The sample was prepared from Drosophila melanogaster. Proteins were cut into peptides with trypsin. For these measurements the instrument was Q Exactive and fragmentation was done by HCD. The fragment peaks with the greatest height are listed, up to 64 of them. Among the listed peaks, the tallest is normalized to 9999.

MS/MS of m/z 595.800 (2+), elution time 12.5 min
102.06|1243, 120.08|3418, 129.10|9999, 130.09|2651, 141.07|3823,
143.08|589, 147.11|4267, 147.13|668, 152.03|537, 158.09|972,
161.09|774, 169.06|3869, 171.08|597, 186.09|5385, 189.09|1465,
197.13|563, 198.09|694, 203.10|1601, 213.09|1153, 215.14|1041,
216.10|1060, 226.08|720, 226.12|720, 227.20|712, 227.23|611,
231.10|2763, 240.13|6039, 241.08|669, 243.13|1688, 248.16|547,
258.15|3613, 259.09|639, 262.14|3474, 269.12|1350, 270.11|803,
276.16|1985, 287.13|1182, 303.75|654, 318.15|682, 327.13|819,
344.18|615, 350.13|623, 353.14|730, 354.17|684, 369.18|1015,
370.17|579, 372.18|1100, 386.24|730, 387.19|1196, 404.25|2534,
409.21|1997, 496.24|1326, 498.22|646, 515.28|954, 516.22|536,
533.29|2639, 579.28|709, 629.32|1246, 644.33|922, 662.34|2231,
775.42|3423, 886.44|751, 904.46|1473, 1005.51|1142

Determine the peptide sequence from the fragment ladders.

Precursor m/z 595.800 at 2+ works out to 1189.585 Da neutral mass.

The y series goes from the C-terminus, and its starting value is water plus a proton (19.018):
y1 147.11: +128.09 = K
y2 276.16: +129.05 = E
y3 404.25: +128.09 = K
y4 533.29: +129.04 = E
y5 662.34: +129.05 = E
y6 775.42: +113.08 = L/I
y7 904.46: +129.04 = E
y8 1005.51: +101.05 = T
End of the y ladder to MH+: 185.08 = possibly A + N, or G + Q (order not shown)

Reading the b ions from the N-terminus, with a proton (1.007) as the start:
b2 186.09: +185.08 = possibly A + N, or G + Q (order not shown)
b3 287.13: +101.04 = T

Putting the steps together: [185.08]TELEEKEK. This is not a full sequence. Leu and Ile weigh the same, so both are written L.

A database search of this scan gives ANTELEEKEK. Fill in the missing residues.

185.08: AN, 185.080 by calculation
Its calculated mass is 1189.583 Da, and the precursor gives 1189.585.

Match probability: 0.99
Explained peaks: 147.11 y1, 276.16 y2, 404.25 y3, 533.29 y4, 662.34 y5, 775.42 y6, 904.46 y7, 1005.51 y8, 186.09 b2, 287.13 b3, 129.10 y1-H2O, 130.09 y1-NH3, 258.15 y2-H2O, 386.24 y3-H2O, 515.28 y4-H2O, 644.33 y5-H2O, 169.06 b2-NH3, 269.12 b3-H2O, 270.11 b3-NH3, 158.09 a2, 198.09 int. NT-H2O, 203.10 int. TE-CO, 213.09 int. TE-H2O, 215.14 int. EL-CO, 216.10 int. NT, 231.10 int. TE, 241.08 int. EE-H2O, 243.13 int. EL, 259.09 int. EE, 344.18 int. TEL, 354.17 int. ELE-H2O, 369.18 int. EEK-H2O, 372.18 int. ELE, 387.19 int. EEK, 102.06 Imm-E